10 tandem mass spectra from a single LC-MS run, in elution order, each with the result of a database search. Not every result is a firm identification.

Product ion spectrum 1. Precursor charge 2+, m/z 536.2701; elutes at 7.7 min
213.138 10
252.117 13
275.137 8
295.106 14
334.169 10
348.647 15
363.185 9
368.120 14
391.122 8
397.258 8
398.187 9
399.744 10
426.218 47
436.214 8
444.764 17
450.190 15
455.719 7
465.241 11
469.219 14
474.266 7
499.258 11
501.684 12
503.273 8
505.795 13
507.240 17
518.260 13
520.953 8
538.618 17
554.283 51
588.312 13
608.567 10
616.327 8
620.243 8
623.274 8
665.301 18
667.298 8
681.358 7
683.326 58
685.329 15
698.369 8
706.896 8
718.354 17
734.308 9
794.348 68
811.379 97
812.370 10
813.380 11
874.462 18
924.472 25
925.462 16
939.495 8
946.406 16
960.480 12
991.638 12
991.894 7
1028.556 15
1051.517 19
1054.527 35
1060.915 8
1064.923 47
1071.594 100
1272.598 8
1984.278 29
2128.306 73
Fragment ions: y3 = 426.22 | y4 = 554.28 | y5 = 683.33 | y6 = 811.38 | y7 = 924.47 | b4 = 518.26 | y5-H2O = 665.30 | y6-NH3 = 794.35 | b6-H2O = 685.33
Best candidate: FLQEQGH[Carbamidomethyl]R - more likely than not, 70%

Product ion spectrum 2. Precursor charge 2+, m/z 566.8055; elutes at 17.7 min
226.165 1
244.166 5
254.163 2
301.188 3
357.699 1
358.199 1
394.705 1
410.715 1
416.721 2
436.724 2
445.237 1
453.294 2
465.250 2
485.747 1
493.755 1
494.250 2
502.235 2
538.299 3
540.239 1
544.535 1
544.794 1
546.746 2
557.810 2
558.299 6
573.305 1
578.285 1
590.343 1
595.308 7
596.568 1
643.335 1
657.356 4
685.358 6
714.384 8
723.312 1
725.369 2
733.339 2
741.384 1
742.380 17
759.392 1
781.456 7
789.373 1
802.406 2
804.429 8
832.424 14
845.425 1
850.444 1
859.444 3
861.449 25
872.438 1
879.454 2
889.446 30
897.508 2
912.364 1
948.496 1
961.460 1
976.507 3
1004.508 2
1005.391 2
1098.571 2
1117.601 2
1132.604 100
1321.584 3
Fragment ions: y2 = 244.17 | y4 = 538.30 | y6 = 879.45 | y7 = 976.51 | b2 = 254.16 | b4 = 595.31 | b5 = 742.38 | b6 = 889.45 | b7++ = 493.76 | b4-NH3 = 578.29 | a2 = 226.17 | a5 = 714.38 | a6 = 861.45 | parent-H2O++ = 557.81 | parent-NH3++ = 558.30 | parent = 1132.60
Best candidate: RPH[Carbamidomethyl]FFFPK - more likely than not, 70%

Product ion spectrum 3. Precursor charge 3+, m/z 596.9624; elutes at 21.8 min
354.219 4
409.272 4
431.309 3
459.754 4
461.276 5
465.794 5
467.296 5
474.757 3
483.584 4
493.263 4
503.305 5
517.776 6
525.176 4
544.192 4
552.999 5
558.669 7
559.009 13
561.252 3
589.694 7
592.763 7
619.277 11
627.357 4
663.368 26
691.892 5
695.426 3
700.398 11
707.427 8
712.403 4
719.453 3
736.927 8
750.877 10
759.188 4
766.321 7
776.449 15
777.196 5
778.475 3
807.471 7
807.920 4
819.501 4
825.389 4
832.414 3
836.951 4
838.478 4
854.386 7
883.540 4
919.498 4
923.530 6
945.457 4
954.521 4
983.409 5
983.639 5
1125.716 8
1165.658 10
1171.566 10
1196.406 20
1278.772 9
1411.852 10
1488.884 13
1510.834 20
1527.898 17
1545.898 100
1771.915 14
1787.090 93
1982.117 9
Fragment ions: y6 = 807.47 | b4 = 619.28 | b5 = 766.32 | y7-NH3 = 919.50 | y7-H2O++ = 459.75
Best candidate: M[Oxidation]REWFSETFQK[Carbamidomethyl]VK - less likely, 30%; MREW[Oxidation]FSETFQK[Carbamidomethyl]VK - less likely, 5%
These differ only in where the modification sits.

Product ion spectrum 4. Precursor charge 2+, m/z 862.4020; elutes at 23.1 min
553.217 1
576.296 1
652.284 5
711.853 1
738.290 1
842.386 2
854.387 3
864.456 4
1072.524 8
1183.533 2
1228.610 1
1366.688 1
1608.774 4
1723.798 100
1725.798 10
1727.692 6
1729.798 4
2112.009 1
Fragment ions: y6 = 576.30 | y11 = 1072.52 | y13 = 1228.61 | y14++ = 711.85 | y15 = 1608.77 | b4 = 553.22 | b5 = 652.28 | parent = 1723.80
Best candidate: DWH[Carbamidomethyl]GVPGQVDAAMAGR - about even, 40%

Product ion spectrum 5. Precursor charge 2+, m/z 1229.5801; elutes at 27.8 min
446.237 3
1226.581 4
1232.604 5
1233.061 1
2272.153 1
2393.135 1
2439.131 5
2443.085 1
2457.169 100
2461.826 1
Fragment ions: y4 = 446.24 | y11 = 1232.60 | b11 = 1226.58
Best candidate: FSDASYQSINIPVTQN[Deamidated]M[Oxidation]VPSSR - less likely, 35%; FSDASYQSINIPVTQ[Deamidated]NM[Oxidation]VPSSR - less likely, 10%; FSDASYQSINIP[Oxidation]VTQN[Deamidated]MVPSSR - less likely, 10%
These differ only in where the modification sits.

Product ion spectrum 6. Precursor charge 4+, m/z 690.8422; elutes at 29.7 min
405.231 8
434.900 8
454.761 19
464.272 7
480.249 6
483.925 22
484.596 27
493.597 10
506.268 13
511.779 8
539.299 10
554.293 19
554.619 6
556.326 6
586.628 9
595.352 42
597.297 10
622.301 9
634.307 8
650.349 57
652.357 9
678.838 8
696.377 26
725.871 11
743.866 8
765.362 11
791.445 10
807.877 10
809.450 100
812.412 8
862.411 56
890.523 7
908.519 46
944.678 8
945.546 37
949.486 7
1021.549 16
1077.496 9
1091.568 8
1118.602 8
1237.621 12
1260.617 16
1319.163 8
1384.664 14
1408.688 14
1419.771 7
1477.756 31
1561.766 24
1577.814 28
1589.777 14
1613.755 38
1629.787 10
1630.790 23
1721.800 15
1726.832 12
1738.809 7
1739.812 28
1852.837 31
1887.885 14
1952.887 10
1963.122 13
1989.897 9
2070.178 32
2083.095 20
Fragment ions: y10 = 1260.62 | y13 = 1561.77 | y14 = 1721.80 | y15 = 1852.84 | b5 = 595.35 | b7 = 809.45 | b7++ = 405.23 | b8 = 908.52 | b8++ = 454.76 | y10-NH3++ = 622.30 | b7-H2O = 791.45 | b8-H2O = 890.52 | b9-H2O = 1021.55 | b9-NH3++ = 511.78
Best candidate: LVRPEVDVMC[Carbamidomethyl]T[Dehydrated]AFHDNEETFLKK - less likely, 30%

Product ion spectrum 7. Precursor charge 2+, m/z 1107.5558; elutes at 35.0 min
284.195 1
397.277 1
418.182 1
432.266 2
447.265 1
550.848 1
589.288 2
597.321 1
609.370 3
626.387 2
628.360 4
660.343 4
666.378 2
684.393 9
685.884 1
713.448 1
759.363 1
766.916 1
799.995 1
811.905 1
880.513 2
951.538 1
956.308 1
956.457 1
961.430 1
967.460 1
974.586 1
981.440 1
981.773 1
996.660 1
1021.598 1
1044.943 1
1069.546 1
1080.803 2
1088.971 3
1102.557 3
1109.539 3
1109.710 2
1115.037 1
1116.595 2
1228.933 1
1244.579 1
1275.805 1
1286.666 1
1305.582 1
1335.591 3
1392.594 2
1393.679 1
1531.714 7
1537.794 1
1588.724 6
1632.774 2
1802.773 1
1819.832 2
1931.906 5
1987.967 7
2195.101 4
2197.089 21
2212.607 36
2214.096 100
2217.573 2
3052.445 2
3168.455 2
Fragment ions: y5 = 589.29 | y6 = 660.34 | y12 = 1335.59 | y14 = 1531.71 | y15 = 1632.77 | b2 = 284.20 | b3 = 397.28 | b6-NH3 = 666.38
Best candidate: [Carbamidomethyl]-ILLQGTPVAQMTEDAVDAER - less likely, 10%; ILLQGTPVAQMTE[Carbamidomethyl]DAVDAER - less likely, 10%; ILLQGTPVAQMTED[Carbamidomethyl]AVDAER - less likely, 10%
These differ only in where the modification sits.

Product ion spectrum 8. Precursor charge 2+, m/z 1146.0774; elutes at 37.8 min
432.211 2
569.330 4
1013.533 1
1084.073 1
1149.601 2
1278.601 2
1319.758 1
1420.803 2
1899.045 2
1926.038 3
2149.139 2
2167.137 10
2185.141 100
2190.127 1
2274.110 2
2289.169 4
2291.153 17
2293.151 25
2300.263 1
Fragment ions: y5 = 569.33 | y9 = 1013.53 | b13 = 1278.60
Best candidate: GTEAAGAM[Oxidation]FLEAIPM[Oxidation]SIPPEVK - less likely, 30%; GTEAAGAM[Oxidation]FLEAIP[Oxidation]MSIPPEVK - less likely, 5%
These differ only in where the modification sits.

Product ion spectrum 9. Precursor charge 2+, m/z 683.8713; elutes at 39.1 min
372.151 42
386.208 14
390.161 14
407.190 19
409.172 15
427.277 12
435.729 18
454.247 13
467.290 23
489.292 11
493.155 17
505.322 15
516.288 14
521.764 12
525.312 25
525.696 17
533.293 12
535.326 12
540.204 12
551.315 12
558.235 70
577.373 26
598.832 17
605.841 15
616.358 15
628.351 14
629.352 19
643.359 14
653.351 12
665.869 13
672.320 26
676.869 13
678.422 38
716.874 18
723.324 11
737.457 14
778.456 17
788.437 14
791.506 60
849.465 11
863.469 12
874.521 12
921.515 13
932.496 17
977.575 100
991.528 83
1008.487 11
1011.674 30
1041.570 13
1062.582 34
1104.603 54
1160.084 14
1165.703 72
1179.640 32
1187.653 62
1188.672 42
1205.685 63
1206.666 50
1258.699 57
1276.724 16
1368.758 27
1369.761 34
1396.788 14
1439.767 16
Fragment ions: y5 = 577.37 | y6 = 678.42 | y7 = 791.51 | y8 = 977.58 | y8++ = 489.29 | b4 = 390.16 | b9 = 1008.49 | b4-H2O = 372.15 | b5-H2O = 558.24
Best candidate: [Carbamidomethyl]-GSSTWLTAFVLK - less likely, 35%

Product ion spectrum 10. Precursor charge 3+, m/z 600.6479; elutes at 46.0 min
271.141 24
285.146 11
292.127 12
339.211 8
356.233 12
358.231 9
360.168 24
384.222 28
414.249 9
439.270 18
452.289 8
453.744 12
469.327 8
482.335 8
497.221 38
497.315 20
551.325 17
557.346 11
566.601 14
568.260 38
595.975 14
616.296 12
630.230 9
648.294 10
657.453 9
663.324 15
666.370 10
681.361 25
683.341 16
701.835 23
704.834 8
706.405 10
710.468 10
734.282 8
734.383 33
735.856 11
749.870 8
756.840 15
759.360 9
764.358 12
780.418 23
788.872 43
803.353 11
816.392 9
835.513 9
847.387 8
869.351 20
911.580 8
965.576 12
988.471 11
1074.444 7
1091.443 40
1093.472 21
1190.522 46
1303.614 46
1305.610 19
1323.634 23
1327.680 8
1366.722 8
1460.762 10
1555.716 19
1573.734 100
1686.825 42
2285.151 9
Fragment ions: -
Best candidate: no reliable match

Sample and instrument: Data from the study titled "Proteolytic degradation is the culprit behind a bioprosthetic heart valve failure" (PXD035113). Source organism: Homo sapiens. The study asks which factors drive structural valve deterioration of bioprosthetic heart valves fixed with ethylene glycol diglycidyl ether (EGDE) instead of glutaraldehyde. Proteomes of EGDE-treated bioprosthetic valves explanted because of structural valve deterioration were compared with native aortic valves excised for calcific aortic valve disease. Proteolysis: trypsin. The measurements were made on maXis.